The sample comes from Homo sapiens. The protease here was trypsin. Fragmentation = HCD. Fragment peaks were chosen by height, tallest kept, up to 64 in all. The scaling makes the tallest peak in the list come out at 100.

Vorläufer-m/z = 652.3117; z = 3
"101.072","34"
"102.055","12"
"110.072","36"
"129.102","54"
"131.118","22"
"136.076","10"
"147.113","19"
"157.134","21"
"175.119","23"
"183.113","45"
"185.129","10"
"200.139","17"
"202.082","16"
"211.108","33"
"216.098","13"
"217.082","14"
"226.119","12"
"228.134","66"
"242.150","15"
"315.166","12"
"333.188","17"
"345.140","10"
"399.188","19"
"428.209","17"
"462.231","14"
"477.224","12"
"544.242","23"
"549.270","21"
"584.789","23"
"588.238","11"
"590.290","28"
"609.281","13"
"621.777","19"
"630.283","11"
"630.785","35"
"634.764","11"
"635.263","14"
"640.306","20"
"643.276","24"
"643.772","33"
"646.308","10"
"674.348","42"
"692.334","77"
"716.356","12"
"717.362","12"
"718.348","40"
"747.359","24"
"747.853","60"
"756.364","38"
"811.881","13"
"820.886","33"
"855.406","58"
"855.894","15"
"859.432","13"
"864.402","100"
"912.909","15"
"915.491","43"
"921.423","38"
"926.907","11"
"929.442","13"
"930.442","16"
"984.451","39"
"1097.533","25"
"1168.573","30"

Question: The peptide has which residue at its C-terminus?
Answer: The residue is arginine (R).

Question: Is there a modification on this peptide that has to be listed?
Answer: Yes. Modification entry: deamidation on Q10.

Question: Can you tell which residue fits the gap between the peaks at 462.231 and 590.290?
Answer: The spacing comes out at 128.059. That corresponds to glutamine (Q), residue mass 128.059.

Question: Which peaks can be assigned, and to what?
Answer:
175.119: y1+ +R
333.188: y3+ +TG
462.231: y4+ +E
590.290: y5+ +Q
718.348: y6+ +Q
855.406: y7+ +H
428.209: y7++
984.451: y8+ +Q(+0.98)
1097.533: y9+ +L
549.270: y9++
1168.573: y10+ +A
584.789: y10++
692.334: y12++ +SQ
756.364: y13++ +Q
820.886: y14++ +E
864.402: y15++ +S
921.423: y16++ +N
228.134: b2+ +LN
315.166: b3+ +S
747.359: b13++
811.881: b14++ +E
640.306: y11-NH3++
747.853: y13-NH3++
855.894: y15-NH3++
912.909: y16-NH3++
211.108: b2-NH3+
200.139: a2+
646.308: precursor-H2O+++
157.134: AL-CO internal
185.129: AL internal
202.082: NS internal
216.098: QS internal
217.082: SE internal
345.140: SEQ internal
101.072: imm Q
102.055: imm E
110.072: imm H

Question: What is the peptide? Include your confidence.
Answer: LNSEQSQALQ(+0.98)HQQETGR
Match confidence: 99%

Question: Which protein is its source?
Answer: Envoplakin (EVPL, Q92817), residues 69 to 85.